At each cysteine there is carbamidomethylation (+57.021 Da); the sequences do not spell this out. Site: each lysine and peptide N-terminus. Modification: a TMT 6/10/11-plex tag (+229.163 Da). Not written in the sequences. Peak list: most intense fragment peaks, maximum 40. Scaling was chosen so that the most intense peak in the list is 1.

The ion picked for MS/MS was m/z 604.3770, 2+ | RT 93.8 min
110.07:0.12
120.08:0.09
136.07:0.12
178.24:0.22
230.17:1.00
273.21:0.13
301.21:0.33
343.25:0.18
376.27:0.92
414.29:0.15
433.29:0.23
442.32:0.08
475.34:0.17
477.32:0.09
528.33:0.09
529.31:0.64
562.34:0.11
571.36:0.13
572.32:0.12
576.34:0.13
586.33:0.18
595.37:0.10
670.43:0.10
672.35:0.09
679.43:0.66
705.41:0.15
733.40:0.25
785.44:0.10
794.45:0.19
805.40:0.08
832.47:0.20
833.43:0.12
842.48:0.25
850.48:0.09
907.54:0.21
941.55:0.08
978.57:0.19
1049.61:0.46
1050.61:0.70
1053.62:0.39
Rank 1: ALN(+0.98)GFVK (99%)
Modifications: deamidation on N3 | Theoretical neutral mass: 1206.7378 Da | Matched intensity: 56% | Bond coverage: 6 of 6 | Taxon: Felis catus | Neutral mass: 1206.739 Da
Fragment matches:
110.07:0.12 "?"
120.08:0.09 "immonium F"
136.07:0.12 "?"
178.24:0.22 "?"
230.17:1.00 "whole tag"
273.21:0.13 "a1"
301.21:0.33 "b1"
343.25:0.18 "?"
376.27:0.92 "y1"
414.29:0.15 "b2"
433.29:0.23 "?"
442.32:0.08 "?"
475.34:0.17 "y2"
477.32:0.09 "?"
528.33:0.09 "?"
529.31:0.64 "b3"
562.34:0.11 "?"
571.36:0.13 "?"
572.32:0.12 "?"
576.34:0.13 "?"
586.33:0.18 "b4"
595.37:0.10 "prec-H2O(2+)"
670.43:0.10 "?"
672.35:0.09 "?"
679.43:0.66 "y4"
705.41:0.15 "a5"
733.40:0.25 "b5"
785.44:0.10 "?"
794.45:0.19 "y5"
805.40:0.08 "?"
832.47:0.20 "b6"
833.43:0.12 "?"
842.48:0.25 "?"
850.48:0.09 "?"
907.54:0.21 "y6"
941.55:0.08 "?"
978.57:0.19 "?"
1049.61:0.46 "?"
1050.61:0.70 "?"
1053.62:0.39 "?"

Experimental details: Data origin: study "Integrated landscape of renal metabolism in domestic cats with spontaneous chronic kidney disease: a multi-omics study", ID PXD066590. Species: Felis catus. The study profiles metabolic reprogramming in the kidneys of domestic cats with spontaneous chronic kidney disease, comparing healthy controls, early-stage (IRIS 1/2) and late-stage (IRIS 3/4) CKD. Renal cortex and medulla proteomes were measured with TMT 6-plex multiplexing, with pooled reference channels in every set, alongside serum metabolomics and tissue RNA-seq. Sample details: material: kidney cortex. Digestion enzyme: trypsin. Tandem mass spectra were obtained on Orbitrap Fusion Lumos.